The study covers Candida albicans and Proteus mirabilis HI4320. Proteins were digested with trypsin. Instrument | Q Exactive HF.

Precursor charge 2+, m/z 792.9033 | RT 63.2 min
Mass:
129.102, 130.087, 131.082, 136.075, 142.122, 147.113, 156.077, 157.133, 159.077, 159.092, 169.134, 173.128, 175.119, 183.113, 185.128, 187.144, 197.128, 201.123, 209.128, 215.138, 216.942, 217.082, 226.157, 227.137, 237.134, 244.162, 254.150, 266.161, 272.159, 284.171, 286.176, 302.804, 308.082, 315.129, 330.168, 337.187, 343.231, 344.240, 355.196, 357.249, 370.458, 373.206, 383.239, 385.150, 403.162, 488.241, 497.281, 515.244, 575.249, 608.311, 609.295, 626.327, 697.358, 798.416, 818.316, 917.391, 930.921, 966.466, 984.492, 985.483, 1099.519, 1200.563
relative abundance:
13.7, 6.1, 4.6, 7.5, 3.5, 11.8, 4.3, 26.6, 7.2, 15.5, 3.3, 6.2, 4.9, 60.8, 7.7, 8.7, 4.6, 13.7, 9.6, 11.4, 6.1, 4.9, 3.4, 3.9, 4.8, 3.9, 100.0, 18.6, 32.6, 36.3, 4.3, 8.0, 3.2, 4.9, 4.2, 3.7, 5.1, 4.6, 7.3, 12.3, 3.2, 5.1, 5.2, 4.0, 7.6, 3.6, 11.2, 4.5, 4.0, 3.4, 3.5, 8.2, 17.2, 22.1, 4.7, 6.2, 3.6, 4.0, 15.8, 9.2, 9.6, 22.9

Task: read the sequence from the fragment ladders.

The uncharged mass of the precursor at m/z 792.9033 (2+) is 1583.792 Da.

From the C-terminus, the y series, with water plus one proton (19.018) as its origin:
y1 147.113: +128.095 = K
y2 284.171: +137.058 = H
y3 383.239: +99.068 = V
y4 497.281: +114.042 = N
y5 626.327: +129.046 = E
y6 697.358: +71.031 = A
y7 798.416: +101.058 = T
y8 984.492: +186.076 = W
y9 1099.519: +115.027 = D
y10 1200.563: +101.044 = T
End of the y ladder to MH+: 384.24 = a gap that this step does not resolve

The b ladder begins at 1.007 (a proton) and is read from the N-terminus:
b2 201.123: +200.116 = a gap, perhaps L/I + S, or T + V
b3 272.159: +71.036 = A

Given the precursor mass, the b ion at 272.159 and the y ion at 1200.563 break bonds that are 113.08 apart: L/I

Reading, N- to C-terminus: [200.116]ALTDWTAENVHK (unresolved stretches are given as masses). Each L may be isoleucine.

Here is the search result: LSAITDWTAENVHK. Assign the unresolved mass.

The gap of 200.116 is LS, calculated 200.116.
The whole peptide comes to 1583.794 Da, against 1583.792 measured.

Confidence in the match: near certain
Ions assigned: y1-H2O (129.102), y1-NH3 (130.087), int. SA-CO (131.082), y1 (147.113), int. AI-CO (157.133), int. SA (159.077), imm. W (159.092), a2 (173.128), b2-H2O (183.113), int. AI (185.128), int. IT-CO (187.144), int. IT-H2O (197.128), b2 (201.123), int. IT (215.138), int. TD (217.082), int. VH (237.134), a3 (244.162), b3-H2O (254.150), y2-H2O (266.161), b3 (272.159), y2 (284.171), int. AIT (286.176), int. AEN (315.129), int. ITD (330.168), int. SAIT (373.206), y3 (383.239), int. TDW-H2O (385.150), int. TDW (403.162), y4 (497.281), y5-H2O (608.311), y5-NH3 (609.295), y5 (626.327), y6 (697.358), y7 (798.416), y8-H2O (966.466), y8 (984.492), y9 (1099.519), y10 (1200.563)